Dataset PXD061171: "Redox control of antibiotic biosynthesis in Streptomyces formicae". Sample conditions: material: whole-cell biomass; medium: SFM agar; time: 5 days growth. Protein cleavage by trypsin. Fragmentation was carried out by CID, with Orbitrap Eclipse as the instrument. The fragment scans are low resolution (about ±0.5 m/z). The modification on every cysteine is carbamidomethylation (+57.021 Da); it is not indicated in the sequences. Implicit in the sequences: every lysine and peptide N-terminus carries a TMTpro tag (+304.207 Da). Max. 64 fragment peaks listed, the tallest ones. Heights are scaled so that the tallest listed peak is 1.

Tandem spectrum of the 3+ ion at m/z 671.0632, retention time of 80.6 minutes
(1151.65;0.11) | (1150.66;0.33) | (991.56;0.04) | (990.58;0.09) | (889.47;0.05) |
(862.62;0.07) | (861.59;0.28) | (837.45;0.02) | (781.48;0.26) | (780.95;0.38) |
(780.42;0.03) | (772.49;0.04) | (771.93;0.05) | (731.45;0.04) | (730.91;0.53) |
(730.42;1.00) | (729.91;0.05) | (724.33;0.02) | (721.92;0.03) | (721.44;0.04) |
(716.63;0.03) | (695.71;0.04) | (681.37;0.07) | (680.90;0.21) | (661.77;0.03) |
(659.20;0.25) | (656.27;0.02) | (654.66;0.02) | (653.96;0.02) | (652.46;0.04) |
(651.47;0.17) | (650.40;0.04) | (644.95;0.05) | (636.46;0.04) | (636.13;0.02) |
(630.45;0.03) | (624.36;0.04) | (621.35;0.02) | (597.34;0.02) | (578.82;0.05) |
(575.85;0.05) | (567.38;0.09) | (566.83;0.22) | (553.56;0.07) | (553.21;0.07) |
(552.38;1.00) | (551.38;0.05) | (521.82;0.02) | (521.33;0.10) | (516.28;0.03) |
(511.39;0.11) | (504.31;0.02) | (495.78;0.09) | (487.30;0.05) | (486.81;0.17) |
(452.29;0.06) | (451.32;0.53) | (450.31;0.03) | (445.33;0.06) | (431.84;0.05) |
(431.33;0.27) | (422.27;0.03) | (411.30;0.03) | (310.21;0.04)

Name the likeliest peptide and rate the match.
LATIDATCPLVTK, confident

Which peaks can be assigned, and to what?
- y2, 552.38
- b11^2, 730.42
- y1, 451.32
- b12^2, 780.95
- b8, 1150.66
- y5, 861.59
- y5^2, 431.33
- b8-H2O^2, 566.83
- b10^2, 680.90
- b7-H2O^2, 486.81
- y3, 651.47
- b8 iso1, 1151.65
- y6^2, 511.39
- b7, 990.58
- b7^2, 495.78
- y5 iso1, 862.62
- y2 iso1, 553.21
- b6^2, 445.33
- y1 iso1, 452.29
- b6, 889.47
- b8^2, 575.85
- b9^2, 624.36
- y3 iso1, 652.46
- b7 iso1, 991.56
- y8^2, 597.34

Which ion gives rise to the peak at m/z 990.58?
The ion observed at m/z 990.58 is b7. It represents the first 7 residues (LATIDAT), charge 1+.

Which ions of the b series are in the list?
b6, b7, b8, b9, b10, b11 and b12.

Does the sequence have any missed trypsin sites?
The peptide contains none.

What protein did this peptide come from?
4-hydroxy-3-methylbut-2-enyl diphosphate reductase (ispH, A0A291QFA2), residues 99 to 111.